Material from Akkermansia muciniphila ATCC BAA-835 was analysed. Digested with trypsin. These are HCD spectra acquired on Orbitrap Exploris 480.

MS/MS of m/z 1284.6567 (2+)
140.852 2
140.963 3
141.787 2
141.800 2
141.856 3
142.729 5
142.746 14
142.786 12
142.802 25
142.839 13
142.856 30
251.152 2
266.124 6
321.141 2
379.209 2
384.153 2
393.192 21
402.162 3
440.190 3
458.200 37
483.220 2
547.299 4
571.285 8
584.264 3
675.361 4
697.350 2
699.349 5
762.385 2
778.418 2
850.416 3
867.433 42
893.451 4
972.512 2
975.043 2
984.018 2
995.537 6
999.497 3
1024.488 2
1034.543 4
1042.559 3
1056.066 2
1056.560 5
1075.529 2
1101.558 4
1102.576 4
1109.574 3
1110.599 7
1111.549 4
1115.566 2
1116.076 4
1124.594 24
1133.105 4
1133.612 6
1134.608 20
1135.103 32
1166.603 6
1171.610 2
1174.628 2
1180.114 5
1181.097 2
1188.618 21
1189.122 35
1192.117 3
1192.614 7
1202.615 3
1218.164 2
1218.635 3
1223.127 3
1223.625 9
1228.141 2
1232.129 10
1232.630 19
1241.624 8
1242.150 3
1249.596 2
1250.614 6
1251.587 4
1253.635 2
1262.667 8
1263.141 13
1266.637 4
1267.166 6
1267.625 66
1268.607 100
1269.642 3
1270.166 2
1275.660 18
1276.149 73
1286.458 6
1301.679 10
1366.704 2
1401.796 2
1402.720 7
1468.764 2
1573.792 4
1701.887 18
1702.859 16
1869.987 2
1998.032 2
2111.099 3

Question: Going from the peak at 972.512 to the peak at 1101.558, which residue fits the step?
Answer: Measured gap 129.046 versus residue mass 129.043: a match to glutamate (E).

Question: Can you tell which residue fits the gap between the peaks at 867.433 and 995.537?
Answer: The gap comes to 128.104. The residue that fits is lysine (K), residue mass 128.095.

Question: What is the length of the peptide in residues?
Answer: Its length is 24 residues.

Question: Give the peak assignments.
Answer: {"y3 +QSS": 321.14, "y4 +H": 458.20, "y5 +I": 571.29, "y6 +Q": 699.35, "y8 +PA": 867.43, "y9 +K": 995.54, "y10 +N": 1109.57, "y11 +G": 1166.60, "y12 +T": 1267.63, "y13 +V": 1366.70, "y18++": 984.02, "y19++ +T": 1034.54, "y21++ +TV": 1134.61, "y22++ +D": 1192.12, "b4": 402.16, "b9": 972.51, "b10 +E": 1101.56, "b11 +T": 1202.62, "b12 +V": 1301.68, "b13 +T": 1402.72, "b15 +GN": 1573.79, "b16 +K": 1701.89, "b18 +PA": 1869.99, "b19 +Q": 1998.03, "b19++": 999.50, "b20 +I": 2111.10, "b20++": 1056.07, "b21++ +H": 1124.59, "b22++ +Q": 1188.62, "b23++ +S": 1232.13, "y4-H2O": 440.19, "y8-NH3": 850.42, "y12-NH3": 1250.61, "y23-H2O++": 1218.64, "b4-H2O": 384.15, "b5-H2O": 483.22, "b6-H2O": 584.26, "b7-H2O": 697.35, "b21-H2O++": 1115.57, "b21-NH3++": 1116.08, "b22-NH3++": 1180.11, "b23-H2O++": 1223.13, "b23-NH3++": 1223.63, "precursor-H2O++": 1275.66, "precursor-NH3++": 1276.15, "int IH": 251.15, "int HQ": 266.12, "int QIH": 379.21, "int PAQIH": 547.30, "int PAQIHQ": 675.36, "b20++ iso1": 1056.56, "y21++ iso1": 1135.10, "b22++ iso1": 1189.12, "y22++ iso1": 1192.61, "b23++ iso1": 1232.63}

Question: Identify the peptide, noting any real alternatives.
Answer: NADTVTITRETVTGNKPAQIHQSS 99%

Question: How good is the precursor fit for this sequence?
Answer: The error is +1.9 ppm relative to the theoretical m/z of 1284.6543.

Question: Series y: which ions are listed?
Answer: y3, y4, y5, y6, y8, y9, y10, y11, y12, y13, y18, y19, y21 and y22.

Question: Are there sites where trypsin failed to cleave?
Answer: 1, after R9.